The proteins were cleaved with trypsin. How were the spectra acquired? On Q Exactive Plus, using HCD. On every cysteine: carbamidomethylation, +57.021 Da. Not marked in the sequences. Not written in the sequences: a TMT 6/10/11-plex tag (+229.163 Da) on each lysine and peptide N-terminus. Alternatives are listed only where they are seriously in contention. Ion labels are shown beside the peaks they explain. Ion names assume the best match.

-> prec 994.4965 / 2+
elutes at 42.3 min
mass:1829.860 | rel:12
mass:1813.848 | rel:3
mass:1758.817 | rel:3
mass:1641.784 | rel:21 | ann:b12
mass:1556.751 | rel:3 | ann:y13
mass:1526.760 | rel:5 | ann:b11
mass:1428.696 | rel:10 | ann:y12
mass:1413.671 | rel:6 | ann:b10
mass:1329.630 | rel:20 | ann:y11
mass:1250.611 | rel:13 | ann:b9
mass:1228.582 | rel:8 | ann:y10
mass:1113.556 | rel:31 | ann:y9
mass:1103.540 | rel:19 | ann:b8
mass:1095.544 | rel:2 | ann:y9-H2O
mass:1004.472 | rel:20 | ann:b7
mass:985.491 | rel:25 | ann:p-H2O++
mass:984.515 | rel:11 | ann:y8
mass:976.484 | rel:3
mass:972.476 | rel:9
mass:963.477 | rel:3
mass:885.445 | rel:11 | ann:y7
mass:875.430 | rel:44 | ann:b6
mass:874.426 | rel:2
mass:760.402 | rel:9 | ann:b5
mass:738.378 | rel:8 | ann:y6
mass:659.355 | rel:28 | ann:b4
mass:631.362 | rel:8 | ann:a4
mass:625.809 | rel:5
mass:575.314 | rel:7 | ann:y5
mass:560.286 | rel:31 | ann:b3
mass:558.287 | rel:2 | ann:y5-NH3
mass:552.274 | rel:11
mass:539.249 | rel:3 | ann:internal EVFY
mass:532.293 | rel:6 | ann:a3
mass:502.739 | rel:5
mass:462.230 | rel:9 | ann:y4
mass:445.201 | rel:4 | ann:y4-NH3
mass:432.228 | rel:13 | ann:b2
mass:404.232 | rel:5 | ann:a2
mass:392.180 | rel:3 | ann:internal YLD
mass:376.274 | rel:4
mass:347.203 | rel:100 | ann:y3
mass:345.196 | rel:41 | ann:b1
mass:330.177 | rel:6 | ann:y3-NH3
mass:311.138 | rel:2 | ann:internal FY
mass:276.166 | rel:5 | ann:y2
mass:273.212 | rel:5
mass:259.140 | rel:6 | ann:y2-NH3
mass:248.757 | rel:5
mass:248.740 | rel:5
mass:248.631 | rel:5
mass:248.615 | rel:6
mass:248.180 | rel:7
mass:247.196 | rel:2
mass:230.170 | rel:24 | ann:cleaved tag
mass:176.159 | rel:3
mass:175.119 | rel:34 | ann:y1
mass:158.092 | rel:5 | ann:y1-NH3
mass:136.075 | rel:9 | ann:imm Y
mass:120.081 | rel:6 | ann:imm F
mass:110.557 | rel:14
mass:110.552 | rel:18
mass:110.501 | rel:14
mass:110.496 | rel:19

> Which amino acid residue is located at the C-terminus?
Arginine, R.

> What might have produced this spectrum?
* DSQVTDEVFYLDATR, probability 99%

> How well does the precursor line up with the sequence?
m/z (calc) = 994.4941; error = +2.4 ppm.

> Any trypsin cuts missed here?
No missed cleavages.

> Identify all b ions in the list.
b1, b2, b3, b4, b5, b6, b7, b8, b9, b10, b11 and b12.